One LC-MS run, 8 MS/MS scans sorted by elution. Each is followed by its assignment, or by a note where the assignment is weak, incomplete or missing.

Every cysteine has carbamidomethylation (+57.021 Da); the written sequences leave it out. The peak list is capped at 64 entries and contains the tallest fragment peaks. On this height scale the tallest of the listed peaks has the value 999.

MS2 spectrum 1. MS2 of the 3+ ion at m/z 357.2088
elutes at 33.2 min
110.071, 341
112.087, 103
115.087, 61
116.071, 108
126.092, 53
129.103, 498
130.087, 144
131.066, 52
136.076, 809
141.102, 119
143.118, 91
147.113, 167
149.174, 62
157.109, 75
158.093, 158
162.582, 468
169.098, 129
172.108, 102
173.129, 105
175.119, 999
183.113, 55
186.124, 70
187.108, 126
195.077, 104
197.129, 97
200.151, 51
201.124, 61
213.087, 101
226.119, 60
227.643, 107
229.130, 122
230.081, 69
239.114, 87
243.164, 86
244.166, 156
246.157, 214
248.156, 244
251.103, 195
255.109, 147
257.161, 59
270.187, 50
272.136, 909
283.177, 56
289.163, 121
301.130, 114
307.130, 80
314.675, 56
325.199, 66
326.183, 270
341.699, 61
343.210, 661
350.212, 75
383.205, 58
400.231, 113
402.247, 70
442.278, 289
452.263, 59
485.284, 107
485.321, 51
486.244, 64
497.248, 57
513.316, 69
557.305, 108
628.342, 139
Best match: RN[Deamidated]KLDVPAR
Match confidence: fairly high, 90%
Modifications: deamidation on N2 | Explained intensity: 51% | From protein: Large ribosomal subunit protein uL2 (rplB, Q8RIF8) | Taxon: Fusobacterium nucleatum
Identified fragments:
m/z 112.09: R-NH3 immonium
m/z 141.10: internal PA-CO
m/z 157.11: y1-H2O
m/z 158.09: y1-NH3
m/z 169.10: internal PA
m/z 172.11: y3^2+
m/z 175.12: y1
m/z 197.13: internal VP
m/z 229.13: y2-NH3
m/z 246.16: y2
m/z 248.16: b4-H2O^2+
m/z 255.11: b2-NH3
m/z 257.16: b4^2+
m/z 272.14: b2
m/z 314.68: b5^2+
m/z 325.20: y3-H2O
m/z 326.18: y3-NH3
m/z 343.21: y3
m/z 383.21: b3-NH3
m/z 400.23: b3
m/z 442.28: y4
m/z 485.32: a4
m/z 513.32: b4
m/z 557.31: y5
m/z 628.34: b5

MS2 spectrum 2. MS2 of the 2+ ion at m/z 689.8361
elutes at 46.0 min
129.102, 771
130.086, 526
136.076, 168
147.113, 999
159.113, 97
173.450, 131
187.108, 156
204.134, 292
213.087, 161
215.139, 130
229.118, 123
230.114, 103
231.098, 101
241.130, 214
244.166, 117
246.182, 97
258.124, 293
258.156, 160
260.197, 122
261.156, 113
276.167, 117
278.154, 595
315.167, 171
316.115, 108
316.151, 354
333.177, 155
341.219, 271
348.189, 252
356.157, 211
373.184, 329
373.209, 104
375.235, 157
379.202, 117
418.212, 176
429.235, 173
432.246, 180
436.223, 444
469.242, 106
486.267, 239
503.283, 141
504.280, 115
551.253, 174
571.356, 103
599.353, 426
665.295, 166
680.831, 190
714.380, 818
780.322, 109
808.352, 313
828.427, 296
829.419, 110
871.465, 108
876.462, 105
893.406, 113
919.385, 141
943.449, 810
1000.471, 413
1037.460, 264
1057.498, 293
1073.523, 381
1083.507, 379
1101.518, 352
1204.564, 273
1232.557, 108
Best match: TRDILN[Deamidated]NDGTMK
Match confidence: high, 98%
Modifications: deamidation on N6 | Explained intensity: 64% | From protein: Autotransporter beta-domain protein (HMPREF0397_1283, D5RDJ8) | Taxon: Fusobacterium nucleatum
Identified fragments:
m/z 129.10: y1-H2O
m/z 130.09: y1-NH3
m/z 147.11: y1
m/z 229.12: internal DI
m/z 241.13: b2-NH3
m/z 258.16: b2
m/z 278.15: y2
m/z 356.16: b3-NH3
m/z 373.18: b3
m/z 379.20: y3
m/z 418.21: y4-H2O
m/z 436.22: y4
m/z 469.24: b4-NH3
m/z 486.27: b4
m/z 551.25: y5
m/z 571.36: a5
m/z 599.35: b5
m/z 665.30: y6
m/z 680.83: precursor-H2O^2+
m/z 714.38: b6
m/z 780.32: y7
m/z 828.43: b7
m/z 893.41: y8
m/z 943.45: b8
m/z 1000.47: b9
m/z 1073.52: a10
m/z 1083.51: b10-H2O
m/z 1101.52: b10
m/z 1204.56: a11
m/z 1232.56: b11

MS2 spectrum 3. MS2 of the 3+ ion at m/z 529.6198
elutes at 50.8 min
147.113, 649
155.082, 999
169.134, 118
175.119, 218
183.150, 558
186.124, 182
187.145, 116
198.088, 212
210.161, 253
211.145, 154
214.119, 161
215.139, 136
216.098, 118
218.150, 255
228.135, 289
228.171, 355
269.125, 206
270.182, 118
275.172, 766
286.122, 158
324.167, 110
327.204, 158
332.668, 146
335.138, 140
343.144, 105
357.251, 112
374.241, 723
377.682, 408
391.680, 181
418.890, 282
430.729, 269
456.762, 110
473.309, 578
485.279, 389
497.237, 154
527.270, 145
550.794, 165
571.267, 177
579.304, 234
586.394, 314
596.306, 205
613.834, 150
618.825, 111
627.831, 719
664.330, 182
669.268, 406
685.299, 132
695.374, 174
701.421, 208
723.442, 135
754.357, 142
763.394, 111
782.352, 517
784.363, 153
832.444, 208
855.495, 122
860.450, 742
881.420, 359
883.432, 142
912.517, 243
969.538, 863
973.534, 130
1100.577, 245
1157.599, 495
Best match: AGSAIN[Deamidated]VLPVHSQHR
Match confidence: medium, 70%
Also possible: AGSAINVLPVHSQHR at M+1 (very low, 15%)
From protein: DUF4132 domain-containing protein (HMPREF0397_1478, D5RE43) | Taxon: Fusobacterium nucleatum
Identified fragments (top candidate):
m/z 175.12: y1
m/z 198.09: b3-H2O
m/z 216.10: b3
m/z 269.13: b4-H2O
m/z 332.67: y5^2+
m/z 430.73: y7^2+
m/z 497.24: b6-H2O
m/z 527.27: y4
m/z 596.31: b7-H2O
m/z 664.33: y5
m/z 763.39: y6
m/z 860.45: y7
m/z 973.53: y8

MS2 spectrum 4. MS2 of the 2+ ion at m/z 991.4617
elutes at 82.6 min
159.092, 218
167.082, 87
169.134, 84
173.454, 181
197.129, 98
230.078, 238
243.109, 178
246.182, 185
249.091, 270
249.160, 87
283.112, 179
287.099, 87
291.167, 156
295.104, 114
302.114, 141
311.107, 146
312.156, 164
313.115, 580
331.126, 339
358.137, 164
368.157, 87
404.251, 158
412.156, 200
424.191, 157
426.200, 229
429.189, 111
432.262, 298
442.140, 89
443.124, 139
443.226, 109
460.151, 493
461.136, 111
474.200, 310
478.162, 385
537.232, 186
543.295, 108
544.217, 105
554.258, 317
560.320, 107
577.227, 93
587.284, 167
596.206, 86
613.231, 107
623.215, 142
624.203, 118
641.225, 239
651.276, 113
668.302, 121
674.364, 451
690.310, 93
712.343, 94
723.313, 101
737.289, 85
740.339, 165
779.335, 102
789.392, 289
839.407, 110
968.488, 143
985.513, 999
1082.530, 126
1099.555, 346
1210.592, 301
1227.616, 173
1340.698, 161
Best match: DNTM[Oxidation]YIQNPVDNQWVK at M+1
Match confidence: high, 99%
Modifications: oxidation on M4 | Explained intensity: 77% | From protein: Lipoprotein (HMPREF0397_0888, D5RCF3) | Taxon: Fusobacterium nucleatum
Identified fragments:
m/z 159.09: W immonium
m/z 169.13: internal PV-CO
m/z 197.13: internal PV
m/z 230.08: b2
m/z 243.11: internal QN
m/z 246.18: y2
m/z 249.09: internal TM[Oxidation]
m/z 283.11: internal M[Oxidation]Y-CO
m/z 311.11: internal M[Oxidation]Y
m/z 312.16: internal PVD
m/z 313.12: b3-H2O
m/z 331.13: b3
m/z 358.14: internal DNQ
m/z 412.16: internal TM[Oxidation]Y
m/z 424.19: internal M[Oxidation]YI
m/z 426.20: internal NPVD
m/z 429.19: internal NQW
m/z 432.26: y3
m/z 460.15: b4-H2O
m/z 461.14: b4-NH3
m/z 478.16: b4
m/z 543.30: y4-NH3
m/z 544.22: internal DNQW
m/z 554.26: internal PVDNQ
m/z 560.32: y4
m/z 577.23: b5-CH4SO
m/z 613.23: a5
m/z 623.22: b5-H2O
m/z 624.20: b5-NH3
m/z 641.23: b5
m/z 674.36: y5
m/z 690.31: b6-CH4SO
m/z 737.29: b6-NH3
m/z 740.34: internal PVDNQW
m/z 789.39: y6
m/z 968.49: y8-NH3
m/z 985.51: y8
m/z 1082.53: y9-NH3
m/z 1099.56: y9
m/z 1210.59: y10-NH3
m/z 1227.62: y10
m/z 1340.70: y11

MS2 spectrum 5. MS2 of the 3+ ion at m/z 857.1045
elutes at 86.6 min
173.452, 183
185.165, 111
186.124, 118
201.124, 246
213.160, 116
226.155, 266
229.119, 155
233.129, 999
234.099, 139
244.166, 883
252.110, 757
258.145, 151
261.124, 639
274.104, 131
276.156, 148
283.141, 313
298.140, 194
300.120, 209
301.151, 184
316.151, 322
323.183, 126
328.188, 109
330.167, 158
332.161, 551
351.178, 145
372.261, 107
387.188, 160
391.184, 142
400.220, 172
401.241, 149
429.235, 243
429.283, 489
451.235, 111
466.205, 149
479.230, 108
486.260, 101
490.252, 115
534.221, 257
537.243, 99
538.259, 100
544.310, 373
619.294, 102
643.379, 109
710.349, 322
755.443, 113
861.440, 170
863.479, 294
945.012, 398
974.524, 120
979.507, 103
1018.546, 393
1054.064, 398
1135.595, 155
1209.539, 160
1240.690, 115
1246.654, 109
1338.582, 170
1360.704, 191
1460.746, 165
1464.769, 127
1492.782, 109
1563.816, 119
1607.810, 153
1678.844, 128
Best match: SDPYAFYSELRPQTASIVN[Deamidated]GKPK
Match confidence: high, 99%
Modifications: deamidation on N19 | Explained intensity: 43% | From protein: 1,4-alpha-glucan branching enzyme GlgB (glgB, Q8RF62) | Taxon: Fusobacterium nucleatum
Identified fragments:
m/z 226.16: y2-H2O
m/z 244.17: y2
m/z 283.14: internal QTA-H2O
m/z 300.12: b3
m/z 301.15: internal QTA
m/z 328.19: internal IVN[Deamidated]
m/z 330.17: internal SEL
m/z 332.16: internal PYA
m/z 372.26: y3
m/z 400.22: internal VN[Deamidated]GK
m/z 429.28: y4
m/z 479.23: internal PYAF
m/z 534.22: b5
m/z 544.31: y5
m/z 643.38: y6
m/z 755.44: y14^2+
m/z 863.48: y16^2+
m/z 945.01: y17^2+
m/z 1018.55: y18^2+
m/z 1054.06: y19^2+
m/z 1135.60: y20^2+
m/z 1240.69: y12

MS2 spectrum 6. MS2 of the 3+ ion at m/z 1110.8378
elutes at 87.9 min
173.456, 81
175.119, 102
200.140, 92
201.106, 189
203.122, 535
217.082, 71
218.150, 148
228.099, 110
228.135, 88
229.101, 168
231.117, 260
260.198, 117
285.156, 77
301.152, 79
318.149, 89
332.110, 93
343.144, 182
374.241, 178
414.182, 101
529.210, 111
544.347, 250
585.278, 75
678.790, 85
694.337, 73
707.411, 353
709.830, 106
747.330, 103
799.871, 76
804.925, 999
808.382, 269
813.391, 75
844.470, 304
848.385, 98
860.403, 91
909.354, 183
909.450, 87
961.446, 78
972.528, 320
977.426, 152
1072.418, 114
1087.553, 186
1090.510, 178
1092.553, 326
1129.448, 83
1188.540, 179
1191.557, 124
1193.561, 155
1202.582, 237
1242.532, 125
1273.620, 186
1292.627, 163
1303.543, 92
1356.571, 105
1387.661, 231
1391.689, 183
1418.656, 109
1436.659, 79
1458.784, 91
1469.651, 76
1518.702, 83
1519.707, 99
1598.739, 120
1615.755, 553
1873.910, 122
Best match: VMSEDGKTELTSGTFMPMNADDGAHYGINIK at M+1
Match confidence: high, 99%
Modifications: none | Explained intensity: 65% | From protein: 34 kDa membrane antigen (HMPREF0397_0432, D5RB47) | Taxon: Fusobacterium nucleatum
Identified fragments:
m/z 200.14: internal IN-CO
m/z 201.11: internal MP-CO
m/z 203.12: a2
m/z 217.08: internal SE
m/z 228.14: internal IN
m/z 229.10: internal MP
m/z 231.12: b2
m/z 260.20: y2
m/z 285.16: internal GIN
m/z 301.15: internal DGK
m/z 318.15: b3
m/z 332.11: internal SED
m/z 343.14: internal PMN
m/z 374.24: y3
m/z 414.18: internal PMNA
m/z 529.21: internal PMNAD
m/z 544.35: y5
m/z 694.34: y13^2+
m/z 707.41: y6
m/z 709.83: b14-H2O^2+
m/z 747.33: b7
m/z 799.87: y15-NH3^2+
m/z 808.38: y15^2+
m/z 844.47: y7
m/z 848.39: b8
m/z 972.53: y9
m/z 977.43: b9
m/z 1087.55: y10
m/z 1090.51: b10
m/z 1191.56: b11
m/z 1202.58: y11
m/z 1273.62: y12
m/z 1303.54: b25-NH3^2+
m/z 1387.66: y13
m/z 1418.66: b14-H2O
m/z 1436.66: b14
m/z 1469.65: b28-H2O^2+
m/z 1518.70: y14
m/z 1519.71: y14 13C
m/z 1598.74: y15-NH3
m/z 1615.76: y15

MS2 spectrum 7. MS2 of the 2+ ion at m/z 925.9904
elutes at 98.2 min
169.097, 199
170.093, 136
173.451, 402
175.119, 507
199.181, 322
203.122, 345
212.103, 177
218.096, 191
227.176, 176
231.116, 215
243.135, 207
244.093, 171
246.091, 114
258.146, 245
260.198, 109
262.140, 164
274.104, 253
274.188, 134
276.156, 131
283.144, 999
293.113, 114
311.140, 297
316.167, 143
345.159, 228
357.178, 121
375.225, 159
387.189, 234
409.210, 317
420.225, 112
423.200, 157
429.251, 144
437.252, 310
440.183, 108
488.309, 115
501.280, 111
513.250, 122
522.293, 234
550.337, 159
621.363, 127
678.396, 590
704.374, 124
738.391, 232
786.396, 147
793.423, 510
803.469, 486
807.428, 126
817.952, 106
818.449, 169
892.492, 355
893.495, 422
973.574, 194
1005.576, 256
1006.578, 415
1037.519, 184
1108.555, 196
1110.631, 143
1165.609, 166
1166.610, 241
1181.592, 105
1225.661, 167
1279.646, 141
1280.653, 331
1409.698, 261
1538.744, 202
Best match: MVNPAIN[Deamidated]HGLPAFLVEK
Match confidence: high, 99%
Modifications: deamidation on N7 | Explained intensity: 17% | From protein: Histidine ammonia-lyase (hutH, D5RDU3) | Taxon: Fusobacterium nucleatum
Identified fragments:
m/z 203.12: a2
m/z 231.12: b2
m/z 258.15: y2-H2O
m/z 276.16: y2
m/z 345.16: b3
m/z 375.23: y3
m/z 488.31: y4
m/z 513.25: b5
m/z 803.47: y7
m/z 973.57: y9
m/z 1110.63: y10
m/z 1225.66: y11

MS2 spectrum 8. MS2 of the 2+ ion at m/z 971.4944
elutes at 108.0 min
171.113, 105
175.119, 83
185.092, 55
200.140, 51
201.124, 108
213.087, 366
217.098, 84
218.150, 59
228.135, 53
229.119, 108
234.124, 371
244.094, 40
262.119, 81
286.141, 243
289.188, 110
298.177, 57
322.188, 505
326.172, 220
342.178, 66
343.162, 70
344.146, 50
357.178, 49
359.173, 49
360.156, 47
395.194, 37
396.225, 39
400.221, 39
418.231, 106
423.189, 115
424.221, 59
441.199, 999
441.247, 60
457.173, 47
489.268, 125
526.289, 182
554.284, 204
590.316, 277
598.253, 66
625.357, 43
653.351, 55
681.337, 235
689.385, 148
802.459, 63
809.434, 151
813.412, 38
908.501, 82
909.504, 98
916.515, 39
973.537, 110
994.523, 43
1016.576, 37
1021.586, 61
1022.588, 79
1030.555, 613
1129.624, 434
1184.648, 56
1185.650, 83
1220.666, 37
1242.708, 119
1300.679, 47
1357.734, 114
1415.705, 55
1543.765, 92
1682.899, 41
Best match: GLDLGADDYLVKPFDFR at M+1
Match confidence: high, 99%
Modifications: none | Explained intensity: 21% | From protein: Response regulator receiver domain protein (HMPREF0397_0229, D5RAJ4) | Taxon: Fusobacterium nucleatum
Identified fragments:
m/z 171.11: b2
m/z 175.12: y1
m/z 286.14: b3
m/z 322.19: y2
m/z 681.34: y5
m/z 809.43: y6
m/z 908.50: y7
m/z 909.50: y7 13C
m/z 1021.59: y8
m/z 1022.59: y8 13C
m/z 1184.65: y9
m/z 1185.65: y9 13C

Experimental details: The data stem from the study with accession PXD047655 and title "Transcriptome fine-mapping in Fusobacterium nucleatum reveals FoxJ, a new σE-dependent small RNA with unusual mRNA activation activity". The sample derives from Fusobacterium nucleatum subsp. nucleatum ATCC 23726. Recorded for this sample: strain: ATCC 23726; material: cells; genome: NZ_CP028109.1. Cleavage enzyme: trypsin. For these measurements the instrument was Orbitrap Fusion and fragmentation was done by HCD.